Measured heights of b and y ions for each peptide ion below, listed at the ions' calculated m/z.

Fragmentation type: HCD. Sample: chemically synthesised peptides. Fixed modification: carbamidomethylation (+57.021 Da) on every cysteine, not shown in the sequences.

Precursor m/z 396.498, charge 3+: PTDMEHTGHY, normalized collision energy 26
182.081: 36 [y1]
199.108: 8 [b2]
307.638: 14 [y5++]
314.135: 8 [b3]
319.140: 10 [y2]
356.142: 10 [b6++]
372.159: 3 [y6++]
376.162: 7 [y3]
406.666: 2 [b7++]
437.679: 19 [y7++]
445.175: 4 [b4]
477.209: 25 [y4]
495.193: 42 [y8++]
503.706: 9 [b9++]
545.717: 100 [y9++]
574.218: 7 [b5]
614.268: 19 [y5]
743.311: 10 [y6]
874.351: 10 [y7]
989.378: 3 [y8]

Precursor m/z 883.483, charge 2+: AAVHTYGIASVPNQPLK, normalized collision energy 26
357.250: 36 [y3]
379.209: 52 [b4]
480.257: 47 [b5]
643.320: 30 [b6]
696.404: 100 [y6]
700.341: 15 [b7]
762.912: 78 [y14++]
795.472: 14 [y7]
812.446: 16 [y15++]
813.425: 40 [b8]
882.504: 39 [y8]
953.541: 63 [y9]
971.495: 14 [b10]
1070.563: 11 [b11]
1123.647: 59 [y11]
1286.710: 61 [y12]
1387.758: 30 [y13]
1409.717: 14 [b14]

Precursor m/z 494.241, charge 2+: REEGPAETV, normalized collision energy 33
118.086: 20 [y1]
219.134: 47 [y2]
285.138: 9 [b5++]
286.151: 3 [b2]
320.656: 3 [b6++]
385.177: 3 [b7++]
415.194: 9 [b3]
435.701: 5 [b8++]
472.215: 32 [b4]
569.268: 3 [b5]
640.305: 65 [b6]
769.348: 100 [b7]
870.395: 16 [b8]

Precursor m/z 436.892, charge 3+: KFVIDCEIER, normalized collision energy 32
175.119: 69 [y1]
209.126: 5 [y3++]
276.171: 9 [b2]
304.162: 62 [y2]
353.663: 5 [y5++]
375.239: 34 [b3]
417.246: 100 [y3]
488.323: 26 [b4]
503.257: 2 [b8++]
546.288: 49 [y4]
603.350: 24 [b5]
706.319: 17 [y5]
763.381: 7 [b6]
821.346: 8 [y6]
892.423: 4 [b7]

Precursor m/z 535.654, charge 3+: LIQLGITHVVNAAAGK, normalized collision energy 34
147.113: 30 [y1]
204.134: 88 [y2]
227.175: 63 [b2]
275.171: 71 [y3]
346.208: 31 [y4]
355.234: 44 [b3]
417.246: 20 [y5]
433.746: 59 [y9++]
468.318: 2 [b4]
484.270: 66 [y10++]
531.289: 49 [y6]
540.812: 10 [y11++]
569.322: 98 [y12++]
625.864: 90 [y13++]
630.357: 100 [y7]
689.894: 33 [y14++]
729.425: 79 [y8]
746.436: 15 [y15++]
866.484: 58 [y9]
967.532: 65 [y10]
1080.616: 6 [y11]
1137.637: 30 [y12]
1250.722: 6 [y13]

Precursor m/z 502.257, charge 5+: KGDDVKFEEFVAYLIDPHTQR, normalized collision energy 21
175.119: 2 [y1]
271.146: 4 [y4++]
289.487: 1 [y7+++]
303.178: 1 [y2]
319.672: 86 [y5++]
327.182: 4 [y8+++]
377.186: 9 [y6++]
381.537: 14 [y9+++]
399.193: 1 [b10+++]
404.225: 5 [y3]
405.216: 9 [y10+++]
416.178: 4 [b4]
432.215: 3 [b11+++]
433.728: 44 [y7++]
438.238: 2 [y11+++]
455.894: 2 [b12+++]
460.230: 2 [b8++]
490.270: 63 [y8++]
510.249: 1 [b13+++]
515.246: 16 [b5]
524.751: 23 [b9++]
541.284: 2 [y4]
571.801: 76 [y9++]
598.285: 100 [b10++]
607.320: 66 [y10++]
638.337: 22 [y5]
643.341: 2 [b6]
647.819: 47 [b11++]
656.854: 4 [y11++]
683.338: 40 [b12++]
753.364: 15 [y6]
764.870: 21 [b13++]
790.409: 2 [b7]
821.412: 7 [b14++]
866.448: 8 [y7]
919.452: 2 [b8]
979.532: 2 [y8]
1048.495: 1 [b9]

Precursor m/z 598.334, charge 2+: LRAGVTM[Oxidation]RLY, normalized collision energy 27
182.081: 77 [y1]
270.192: 40 [b2]
295.165: 16 [y2]
341.230: 9 [b3]
451.255: 100 [b8++]
497.319: 18 [b5]
507.797: 35 [b9++]
541.792: 11 [y9++]
699.349: 24 [y5]
855.439: 25 [y7]
926.476: 84 [y8]

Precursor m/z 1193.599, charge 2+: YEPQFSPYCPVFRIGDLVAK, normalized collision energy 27
218.150: 5 [y2]
293.113: 3 [b2]
317.218: 3 [y3]
430.302: 14 [y4]
518.225: 2 [b4]
602.351: 2 [y6]
665.293: 7 [b5]
715.435: 3 [y7]
752.325: 8 [b6]
817.940: 4 [y14++]
861.456: 4 [y15++]
871.536: 4 [y8]
934.990: 6 [y16++]
1012.441: 1 [b8]
1018.604: 2 [y9]
1035.493: 2 [b17++]
1047.546: 100 [y18++]
1085.027: 5 [b18++]
1120.546: 3 [b19++]
1172.472: 3 [b9]
1214.726: 8 [y11]
1374.756: 2 [y12]
1634.872: 16 [y14]
1721.904: 9 [y15]
1868.973: 2 [y16]
1956.895: 4 [b16]